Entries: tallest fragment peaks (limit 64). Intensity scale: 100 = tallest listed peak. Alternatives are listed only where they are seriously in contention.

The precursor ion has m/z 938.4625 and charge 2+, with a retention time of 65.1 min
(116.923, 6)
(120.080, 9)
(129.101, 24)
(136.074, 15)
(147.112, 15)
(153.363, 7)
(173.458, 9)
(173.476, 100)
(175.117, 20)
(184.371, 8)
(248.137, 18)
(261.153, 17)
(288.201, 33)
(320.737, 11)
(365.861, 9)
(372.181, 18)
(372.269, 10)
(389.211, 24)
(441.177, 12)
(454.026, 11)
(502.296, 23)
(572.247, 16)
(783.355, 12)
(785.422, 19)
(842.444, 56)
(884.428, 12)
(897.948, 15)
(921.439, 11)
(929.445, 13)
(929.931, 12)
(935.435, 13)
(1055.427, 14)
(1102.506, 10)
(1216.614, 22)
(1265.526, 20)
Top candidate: QFANQANM[Oxidation]IGPWIQNK (prob. 90%)
Modified residues: oxidation on M8 | Formula: C83H126N24O24S | Precursor mass error: +0.4 ppm | Residues the ladder does not order: Q1-A6, N7-I9, P11-W12
Peak annotations:
y1	147.11
y2	261.15
y3	389.21
y4	502.30
y6	785.42
y7	842.44
y10	1216.61
y1-H2O	129.10
y3-NH3	372.18
b5-NH3	572.25
a2	248.14
precursor-H2O^2	929.45
imm. F	120.08

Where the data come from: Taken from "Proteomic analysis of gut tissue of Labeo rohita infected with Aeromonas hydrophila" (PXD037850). Species sampled: Labeo rohita. Sample details: material: intestine tissue; treatment: vehicle (PBS injection); time: 48 hours post infection. Protease for the digest: trypsin. These are HCD spectra acquired on Orbitrap Fusion.